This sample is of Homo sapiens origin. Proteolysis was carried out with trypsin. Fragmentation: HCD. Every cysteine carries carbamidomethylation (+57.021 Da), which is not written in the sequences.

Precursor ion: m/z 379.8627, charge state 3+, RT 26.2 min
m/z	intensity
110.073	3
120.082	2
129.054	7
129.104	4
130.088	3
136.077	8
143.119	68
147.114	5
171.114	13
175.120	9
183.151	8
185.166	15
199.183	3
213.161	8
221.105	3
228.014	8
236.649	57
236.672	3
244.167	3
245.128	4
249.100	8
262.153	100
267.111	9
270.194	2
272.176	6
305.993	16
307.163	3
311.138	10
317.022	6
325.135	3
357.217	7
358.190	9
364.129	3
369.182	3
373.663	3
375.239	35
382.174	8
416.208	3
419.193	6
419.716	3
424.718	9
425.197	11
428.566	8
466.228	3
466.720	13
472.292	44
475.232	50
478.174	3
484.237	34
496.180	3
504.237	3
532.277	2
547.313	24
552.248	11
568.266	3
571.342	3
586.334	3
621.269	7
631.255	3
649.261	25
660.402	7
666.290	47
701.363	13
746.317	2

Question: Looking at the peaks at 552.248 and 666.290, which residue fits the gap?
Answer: The gap equals 114.042 and corresponds to asparagine (N), which has a residue mass of 114.043.

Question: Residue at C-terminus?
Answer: It is arginine (R).

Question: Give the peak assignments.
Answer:
| m/z | ion |
|---|---|
| 175.12 | y1 |
| 262.15 | y2 |
| 375.24 | y3 |
| 472.29 | y4 |
| 236.65 | y4++ |
| 586.33 | y5 |
| 701.36 | y6 |
| 419.72 | y7++ |
| 484.24 | y8++ |
| 171.11 | b2 |
| 552.25 | b5 |
| 666.29 | b6 |
| 382.17 | b7++ |
| 245.13 | y2-NH3 |
| 475.23 | y8-H2O++ |
| 649.26 | b6-NH3 |
| 325.14 | b6-NH3++ |
| 746.32 | b7-NH3 |
| 373.66 | b7-NH3++ |
| 143.12 | a2 |
| 249.10 | EH-H2O internal |
| 267.11 | EH internal |
| 496.18 | EHDN internal |
| 110.07 | immonium H |

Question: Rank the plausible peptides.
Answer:
#1 GIEHDNPISR (99%)

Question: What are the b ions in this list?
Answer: b2, b5, b6 and b7.